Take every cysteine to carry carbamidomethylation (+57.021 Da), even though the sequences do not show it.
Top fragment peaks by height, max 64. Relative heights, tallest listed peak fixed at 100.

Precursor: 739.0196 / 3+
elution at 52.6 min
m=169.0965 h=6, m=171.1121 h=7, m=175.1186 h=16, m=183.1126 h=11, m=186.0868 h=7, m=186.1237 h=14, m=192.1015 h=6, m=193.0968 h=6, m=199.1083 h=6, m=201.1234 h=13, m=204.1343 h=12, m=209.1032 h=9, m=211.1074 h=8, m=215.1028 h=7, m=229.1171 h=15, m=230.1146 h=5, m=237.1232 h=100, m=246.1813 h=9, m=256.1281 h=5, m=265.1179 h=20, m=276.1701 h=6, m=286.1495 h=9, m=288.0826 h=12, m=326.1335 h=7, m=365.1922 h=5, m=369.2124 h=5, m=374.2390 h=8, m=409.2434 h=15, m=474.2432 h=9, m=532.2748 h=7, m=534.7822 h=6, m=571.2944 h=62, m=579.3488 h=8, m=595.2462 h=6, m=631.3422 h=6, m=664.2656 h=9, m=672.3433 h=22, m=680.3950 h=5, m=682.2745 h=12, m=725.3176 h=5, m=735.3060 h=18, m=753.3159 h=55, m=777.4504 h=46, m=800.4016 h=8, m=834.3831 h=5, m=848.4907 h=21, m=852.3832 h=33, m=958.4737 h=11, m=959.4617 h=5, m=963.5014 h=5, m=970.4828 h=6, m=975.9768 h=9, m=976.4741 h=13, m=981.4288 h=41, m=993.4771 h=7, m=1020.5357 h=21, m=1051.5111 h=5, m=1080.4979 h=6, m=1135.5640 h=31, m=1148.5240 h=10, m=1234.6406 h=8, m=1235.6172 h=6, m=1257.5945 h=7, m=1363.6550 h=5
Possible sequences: {"AHGVDDSAVEVDGDAPTGLYVK": 0.99}
Formula: C95H147N25O36; Calculated mass: 2214.0441 Da; Mass error: -3.2 ppm; Cleavages seen: 16 of 21; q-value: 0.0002
Annotation:
| m/z | ion |
|---|---|
| 246.18 | y2 |
| 409.24 | y3 |
| 579.35 | y5 |
| 680.40 | y6 |
| 777.45 | y7 |
| 848.49 | y8 |
| 963.50 | y9 |
| 1020.54 | y10 |
| 1135.56 | y11 |
| 1234.64 | y12 |
| 209.10 | b2 |
| 365.19 | b4 |
| 595.25 | b6 |
| 682.27 | b7 |
| 753.32 | b8 |
| 852.38 | b9 |
| 981.43 | b10 |
| 1080.50 | b11 |
| 664.27 | b7-H2O |
| 735.31 | b8-H2O |
| 834.38 | b9-H2O |
| 725.32 | a8 |
| 169.10 | internal-AP |
| 171.11 | internal-AV |
| 199.11 | internal-PT |
| 201.12 | internal-VE-CO |
| 211.11 | internal-VE-H2O |
| 215.10 | internal-VD |
| 229.12 | internal-VE |
| 256.13 | internal-PTG |
| 288.08 | internal-DGD |
| 369.21 | internal-PTGL |
| 532.27 | internal-PTGLY |
| 631.34 | internal-PTGLYV |
Probably co-isolated: TYGQVFREFEGTQTPGNQR [z=3] - y1 175.12, b2 265.12, y4 474.24, y5 571.29, y6 672.34, y7 800.40, y9 958.47, b10 1257.59

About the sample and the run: This one is from Microbacterium sp. Experimental condition: strain: HG3. Digested with trypsin. Data were collected on Q Exactive HF.